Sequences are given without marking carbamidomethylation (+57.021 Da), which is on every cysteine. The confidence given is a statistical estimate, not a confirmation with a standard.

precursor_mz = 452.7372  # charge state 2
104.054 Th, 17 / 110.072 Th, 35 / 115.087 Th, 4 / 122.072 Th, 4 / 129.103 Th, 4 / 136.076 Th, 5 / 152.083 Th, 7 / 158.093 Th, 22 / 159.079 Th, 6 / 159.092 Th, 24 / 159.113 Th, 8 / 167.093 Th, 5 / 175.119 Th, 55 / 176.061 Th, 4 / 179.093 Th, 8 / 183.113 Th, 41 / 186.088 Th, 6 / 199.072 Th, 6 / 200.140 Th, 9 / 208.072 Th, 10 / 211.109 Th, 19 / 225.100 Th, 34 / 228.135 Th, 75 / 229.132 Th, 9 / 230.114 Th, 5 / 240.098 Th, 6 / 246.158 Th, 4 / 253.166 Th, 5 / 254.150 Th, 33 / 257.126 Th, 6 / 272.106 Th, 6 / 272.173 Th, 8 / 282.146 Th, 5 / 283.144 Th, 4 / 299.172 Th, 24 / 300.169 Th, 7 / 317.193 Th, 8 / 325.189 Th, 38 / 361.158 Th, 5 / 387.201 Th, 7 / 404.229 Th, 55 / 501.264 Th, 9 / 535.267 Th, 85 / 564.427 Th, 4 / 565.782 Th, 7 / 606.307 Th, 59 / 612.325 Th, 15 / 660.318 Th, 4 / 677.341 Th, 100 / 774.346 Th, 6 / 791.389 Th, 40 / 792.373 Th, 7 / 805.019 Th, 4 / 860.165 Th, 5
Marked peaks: 175.119 y(1) +R, 246.158 y(2) +A, 317.193 y(3) +A, 404.229 y(4) +S, 535.267 y(5) +M, 606.307 y(6) +A, 677.341 y(7) +A, 791.389 y(8) +N, 228.135 b(2) +LN, 299.172 b(3) +A, 158.093 y(1)-NH3, 229.132 y(2)-NH3, 300.169 y(3)-NH3, 387.201 y(4)-NH3, 660.318 y(7)-NH3, 774.346 y(8)-NH3, 211.109 b(2)-NH3, 282.146 b(3)-NH3, 200.140 a(2), 186.088 int NA, 230.114 int SAA, 257.126 int NAA, 361.158 int AAMS, 104.054 imm. M
Hits:
#1 LNAAMSAAR (very high, 99%)
Formula: C36H65N13O12S | Mass error: +0.2 ppm | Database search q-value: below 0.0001 | Source protein: S-adenosylmethionine synthase (eth-1, P48466) | Protein positions: 159-167 | Taxon: Neurospora crassa

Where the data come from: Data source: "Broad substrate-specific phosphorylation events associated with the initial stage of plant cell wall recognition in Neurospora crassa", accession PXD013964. The sample was sourced from Neurospora crassa. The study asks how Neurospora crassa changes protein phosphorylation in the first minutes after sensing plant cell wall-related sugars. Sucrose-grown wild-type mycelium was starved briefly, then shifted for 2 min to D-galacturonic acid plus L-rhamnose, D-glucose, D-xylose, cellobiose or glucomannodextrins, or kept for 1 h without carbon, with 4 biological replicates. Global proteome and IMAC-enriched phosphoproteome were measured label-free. The digest was prepared with trypsin. Instrument | Q Exactive.